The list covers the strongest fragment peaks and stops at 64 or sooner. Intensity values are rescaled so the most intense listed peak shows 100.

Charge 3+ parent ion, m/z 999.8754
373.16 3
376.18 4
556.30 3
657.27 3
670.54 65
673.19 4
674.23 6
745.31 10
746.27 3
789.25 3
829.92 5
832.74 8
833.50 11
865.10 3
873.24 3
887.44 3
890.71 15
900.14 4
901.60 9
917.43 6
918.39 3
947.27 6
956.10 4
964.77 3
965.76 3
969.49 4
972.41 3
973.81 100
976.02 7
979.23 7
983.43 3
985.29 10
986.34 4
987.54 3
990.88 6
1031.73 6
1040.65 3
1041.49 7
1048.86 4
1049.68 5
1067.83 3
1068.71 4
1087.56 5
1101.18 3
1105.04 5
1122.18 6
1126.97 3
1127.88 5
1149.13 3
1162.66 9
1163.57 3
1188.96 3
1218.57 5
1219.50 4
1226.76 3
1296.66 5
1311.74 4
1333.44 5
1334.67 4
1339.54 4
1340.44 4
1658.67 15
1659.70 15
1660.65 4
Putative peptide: (tmt)-RFPDGVPLLDPIDDMGIQDQGLK(tmt), 99%
Modifications: a TMT 6/10/11-plex tag on the N-terminus and a TMT 6/10/11-plex tag on K23
Calculated monoisotopic mass: 2996.6047 Da
Explained intensity: 43%
Backbone bonds with an ion: 12 of 22
Order not fixed by the main ion series: R1-D4, G5-V6, P7-L8, P11-D14, G16-I17, G21-L22
Annotated peaks:
376.18: y1
917.43: y6
1087.56: y8
1218.57: y9
1658.67: y13
829.92: y13++
887.44: y14++
1126.97: y19++
745.31: b4
373.16: b4++
901.60: b6
556.30: b8++
1339.54: b10
670.54: b10++
890.71: b14++
956.10: b15++
1105.04: b18++
1162.66: b19++
1226.76: b20++
746.27: b4 iso1
918.39: y6 iso1
1219.50: y9 iso1
1340.44: b10 iso1
1659.70: y13 iso1

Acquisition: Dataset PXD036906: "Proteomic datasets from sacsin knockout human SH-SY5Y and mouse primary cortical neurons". Taxon: Mus musculus. Digest: trypsin. MS/MS fragmentation: CID. Fragment masses are of low resolution, good to about 0.5 m/z.